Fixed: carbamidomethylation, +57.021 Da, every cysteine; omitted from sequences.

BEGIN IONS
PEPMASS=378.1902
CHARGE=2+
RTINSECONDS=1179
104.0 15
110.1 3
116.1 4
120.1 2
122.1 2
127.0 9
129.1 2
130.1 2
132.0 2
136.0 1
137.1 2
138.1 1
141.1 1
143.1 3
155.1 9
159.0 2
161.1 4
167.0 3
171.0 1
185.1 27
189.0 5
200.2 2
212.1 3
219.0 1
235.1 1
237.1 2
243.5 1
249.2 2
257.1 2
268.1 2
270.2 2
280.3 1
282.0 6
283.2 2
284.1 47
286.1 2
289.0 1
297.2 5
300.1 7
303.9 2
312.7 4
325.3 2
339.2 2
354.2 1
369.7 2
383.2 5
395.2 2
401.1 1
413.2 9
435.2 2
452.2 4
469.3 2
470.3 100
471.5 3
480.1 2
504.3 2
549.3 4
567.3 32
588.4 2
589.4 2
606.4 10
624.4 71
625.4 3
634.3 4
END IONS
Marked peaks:
161.1,a2
185.1,y1
189.0,b2
268.1,b3-H2O
284.1,y5^2+
286.1,b3
300.1,y2
312.7,y6^2+
395.2,y3-H2O
413.2,y3
452.2,y4-H2O
470.3,y4
549.3,y5-H2O
567.3,y5
606.4,y6-H2O
624.4,y6
625.4,y6 isotope
Best hit: MGPGIDR[Label:13C(6)15N(4)], 99%
Mods: a heavy SILAC label on R7
Molecular formula: C24[13C]6H52N6[15N]4O10S
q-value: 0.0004

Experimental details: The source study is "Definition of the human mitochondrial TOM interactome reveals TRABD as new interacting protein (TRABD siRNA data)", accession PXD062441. Biological source: Homo sapiens. The study maps the human mitochondrial TOM complex interactome and identifies TRABD as a new interactor. In this dataset, HEK293 cells were treated with TRABD siRNA or non-targeting siRNA, SILAC labelled, and lysates were mixed to measure the effect of TRABD knockdown on the cellular proteome, in four biological replicates with a label switch. Experimental condition: strain: HEK293 Flp-In T-REx; material: whole cell lysate; medium: SILAC DMEM high glucose with 10% dialyzed FBS; time: 72 h after siRNA transfection; silac mix: TRABD siRNA versus non-targeting siRNA. The proteins had been digested by trypsin. These are HCD spectra acquired on Orbitrap Ascend. MS2 resolution: low (0.5 m/z tolerance).